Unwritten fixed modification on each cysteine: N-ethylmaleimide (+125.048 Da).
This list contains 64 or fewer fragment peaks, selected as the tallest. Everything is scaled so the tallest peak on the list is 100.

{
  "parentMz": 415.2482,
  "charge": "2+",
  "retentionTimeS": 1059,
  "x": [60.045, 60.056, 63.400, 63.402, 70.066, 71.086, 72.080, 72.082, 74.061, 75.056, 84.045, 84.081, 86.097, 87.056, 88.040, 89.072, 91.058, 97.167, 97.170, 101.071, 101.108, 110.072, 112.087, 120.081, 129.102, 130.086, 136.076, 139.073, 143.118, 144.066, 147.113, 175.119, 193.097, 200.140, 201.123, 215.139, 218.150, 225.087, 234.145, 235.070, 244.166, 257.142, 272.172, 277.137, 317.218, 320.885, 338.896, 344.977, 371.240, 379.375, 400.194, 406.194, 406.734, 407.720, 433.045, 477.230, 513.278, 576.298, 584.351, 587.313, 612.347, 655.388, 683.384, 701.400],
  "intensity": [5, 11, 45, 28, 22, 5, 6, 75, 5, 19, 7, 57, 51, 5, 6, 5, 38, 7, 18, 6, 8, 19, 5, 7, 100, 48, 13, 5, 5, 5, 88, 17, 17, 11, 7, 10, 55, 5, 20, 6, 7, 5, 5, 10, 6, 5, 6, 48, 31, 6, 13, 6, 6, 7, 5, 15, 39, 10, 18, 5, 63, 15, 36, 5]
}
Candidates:
* RNELVAK	85%
* another sequence or form	15%
PTMs: none
Chemical formula: C35H64N12O11
Calculated mass: 828.4818 Da
Mass error: +0.1 ppm
Bonds covered: 4 of 6
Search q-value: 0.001
Source protein: Ubiquitin carboxyl-terminal hydrolase 47 (Usp47, Q24574)
Species: Drosophila melanogaster
Precursor neutral mass: 828.482 Da
Assignments:
imm V 72.082
imm E-H2O 84.045
imm K-NH3 84.081
imm L/I 86.097
imm N 87.056
imm K 101.108
imm R-NH3 112.087
y1-H2O 129.102
y1-NH3 130.086
y1 147.113
y2-H2O 200.140
y2-NH3 201.123
y2 218.150
b4++ 257.142
y3 317.218
b3 400.194
parent-NH3++ 406.734
b4 513.278
a5 584.351
b5 612.347
a6 655.388
b6 683.384

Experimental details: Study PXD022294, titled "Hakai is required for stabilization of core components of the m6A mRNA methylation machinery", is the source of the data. Source organism: Drosophila melanogaster. Conditions of this sample: strain: S2R+; material: cells; genotype: control knockdown (lacZ dsRNA). Proteolytic enzyme: trypsin. Instrument = Q Exactive Plus; fragmentation = HCD.